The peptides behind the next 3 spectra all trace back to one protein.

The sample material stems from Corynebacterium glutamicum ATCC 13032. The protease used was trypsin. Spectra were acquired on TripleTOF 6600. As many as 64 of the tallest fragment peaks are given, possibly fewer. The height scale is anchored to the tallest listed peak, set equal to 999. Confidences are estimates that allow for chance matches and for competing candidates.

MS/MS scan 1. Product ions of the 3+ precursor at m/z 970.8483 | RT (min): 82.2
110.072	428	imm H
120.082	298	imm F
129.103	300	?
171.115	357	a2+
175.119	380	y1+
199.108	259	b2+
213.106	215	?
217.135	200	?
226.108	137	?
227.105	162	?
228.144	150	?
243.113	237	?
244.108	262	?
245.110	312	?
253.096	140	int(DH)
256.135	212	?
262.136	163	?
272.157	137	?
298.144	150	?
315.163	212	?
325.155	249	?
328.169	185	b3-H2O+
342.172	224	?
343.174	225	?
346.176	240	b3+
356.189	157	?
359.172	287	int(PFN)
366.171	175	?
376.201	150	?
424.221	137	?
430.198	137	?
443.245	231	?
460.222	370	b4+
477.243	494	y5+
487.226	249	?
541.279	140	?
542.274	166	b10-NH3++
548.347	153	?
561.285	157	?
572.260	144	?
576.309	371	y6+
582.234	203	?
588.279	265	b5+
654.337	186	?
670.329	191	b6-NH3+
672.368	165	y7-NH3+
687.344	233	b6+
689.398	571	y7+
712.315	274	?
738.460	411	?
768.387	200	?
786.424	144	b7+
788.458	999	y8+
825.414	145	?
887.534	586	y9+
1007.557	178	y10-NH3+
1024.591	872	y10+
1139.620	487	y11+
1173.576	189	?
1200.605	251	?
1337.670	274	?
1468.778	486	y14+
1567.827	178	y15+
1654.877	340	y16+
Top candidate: TPFNQVVKDAGVSVSEIDHVVLVGGSTR
Confidence: high, 99%
Alternatives: none

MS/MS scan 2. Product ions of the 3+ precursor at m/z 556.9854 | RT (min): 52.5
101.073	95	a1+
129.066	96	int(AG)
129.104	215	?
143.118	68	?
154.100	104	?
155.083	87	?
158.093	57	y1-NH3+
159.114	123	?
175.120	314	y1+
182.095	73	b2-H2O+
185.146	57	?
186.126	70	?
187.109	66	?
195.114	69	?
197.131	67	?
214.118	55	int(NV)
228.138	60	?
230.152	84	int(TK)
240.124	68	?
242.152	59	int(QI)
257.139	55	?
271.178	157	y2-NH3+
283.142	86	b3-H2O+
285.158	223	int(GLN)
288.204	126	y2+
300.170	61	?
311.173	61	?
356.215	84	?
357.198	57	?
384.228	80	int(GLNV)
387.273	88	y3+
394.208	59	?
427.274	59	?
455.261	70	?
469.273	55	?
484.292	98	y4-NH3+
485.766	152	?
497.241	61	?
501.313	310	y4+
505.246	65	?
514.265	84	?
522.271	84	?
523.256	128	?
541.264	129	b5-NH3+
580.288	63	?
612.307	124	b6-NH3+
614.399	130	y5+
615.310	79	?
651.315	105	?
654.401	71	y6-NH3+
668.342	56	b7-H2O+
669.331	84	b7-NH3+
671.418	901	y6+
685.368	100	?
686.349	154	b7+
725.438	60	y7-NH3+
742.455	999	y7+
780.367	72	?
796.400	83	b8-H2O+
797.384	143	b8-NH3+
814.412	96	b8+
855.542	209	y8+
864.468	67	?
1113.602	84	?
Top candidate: QATKEAGQIAGLNVLR
Confidence: high, 99%
Alternatives: none

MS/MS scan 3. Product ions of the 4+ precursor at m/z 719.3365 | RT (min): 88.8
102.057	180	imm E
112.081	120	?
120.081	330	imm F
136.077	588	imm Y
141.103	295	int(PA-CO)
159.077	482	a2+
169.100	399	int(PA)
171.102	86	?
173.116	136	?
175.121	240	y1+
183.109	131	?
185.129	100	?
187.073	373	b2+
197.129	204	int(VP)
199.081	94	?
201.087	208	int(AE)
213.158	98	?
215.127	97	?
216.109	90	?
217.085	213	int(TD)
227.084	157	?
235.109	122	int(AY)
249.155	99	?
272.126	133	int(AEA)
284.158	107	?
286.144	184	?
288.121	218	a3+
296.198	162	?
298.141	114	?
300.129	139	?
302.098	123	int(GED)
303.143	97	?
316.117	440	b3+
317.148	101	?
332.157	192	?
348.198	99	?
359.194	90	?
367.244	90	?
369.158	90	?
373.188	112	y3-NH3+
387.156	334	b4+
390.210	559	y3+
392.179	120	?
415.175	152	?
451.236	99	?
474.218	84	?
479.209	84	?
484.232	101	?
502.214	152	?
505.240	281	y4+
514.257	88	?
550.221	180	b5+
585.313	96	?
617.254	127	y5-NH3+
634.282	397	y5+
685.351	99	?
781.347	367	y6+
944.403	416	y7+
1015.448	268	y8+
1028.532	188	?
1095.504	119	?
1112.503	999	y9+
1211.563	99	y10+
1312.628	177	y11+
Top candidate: DAEAYLGEDVTDAVITVPAYFEDSQR
Confidence: high, 99%
Alternatives: none

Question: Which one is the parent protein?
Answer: Chaperone protein DnaK (dnaK, Q8NLY6).

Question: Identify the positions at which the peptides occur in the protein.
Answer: DAEAYLGEDVTDAVITVPAYFEDSQR (102-127), QATKEAGQIAGLNVLR (128-143), TPFNQVVKDAGVSVSEIDHVVLVGGSTR (291-318).

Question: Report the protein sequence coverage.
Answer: 11% of the protein: 70 of 618 residues.